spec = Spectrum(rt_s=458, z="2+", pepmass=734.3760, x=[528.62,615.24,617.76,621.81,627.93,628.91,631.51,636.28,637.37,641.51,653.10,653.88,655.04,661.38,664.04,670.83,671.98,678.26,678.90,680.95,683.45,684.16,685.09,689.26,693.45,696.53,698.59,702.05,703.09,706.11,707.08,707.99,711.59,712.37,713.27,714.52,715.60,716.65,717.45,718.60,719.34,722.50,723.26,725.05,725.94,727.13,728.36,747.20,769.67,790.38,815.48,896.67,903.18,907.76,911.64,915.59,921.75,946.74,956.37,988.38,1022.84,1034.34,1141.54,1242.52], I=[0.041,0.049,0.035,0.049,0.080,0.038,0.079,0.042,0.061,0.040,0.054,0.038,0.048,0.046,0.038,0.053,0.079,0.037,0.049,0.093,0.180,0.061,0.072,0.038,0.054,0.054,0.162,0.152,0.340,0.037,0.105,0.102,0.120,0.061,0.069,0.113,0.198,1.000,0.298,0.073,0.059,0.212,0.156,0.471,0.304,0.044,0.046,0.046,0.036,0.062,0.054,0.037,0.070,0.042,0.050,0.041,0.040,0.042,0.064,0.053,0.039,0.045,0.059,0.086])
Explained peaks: no ion series assigned
Sequences that fit: not identified
Precursor neutral mass: 1466.737 Da

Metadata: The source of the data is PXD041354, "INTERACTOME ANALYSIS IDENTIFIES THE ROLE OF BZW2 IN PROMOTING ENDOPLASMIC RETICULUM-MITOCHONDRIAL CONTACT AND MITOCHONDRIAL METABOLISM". The sample comes from Homo sapiens. Experimental condition: strain: HEK293; material: cells; genotype: stable BZW2 expression; extract: anti-FLAG immunoprecipitation. Peptides were produced with trypsin as the protease. Acquisition details: instrument Orbitrap Fusion, fragmentation CID. Fragment masses are of low resolution, good to about 0.5 m/z.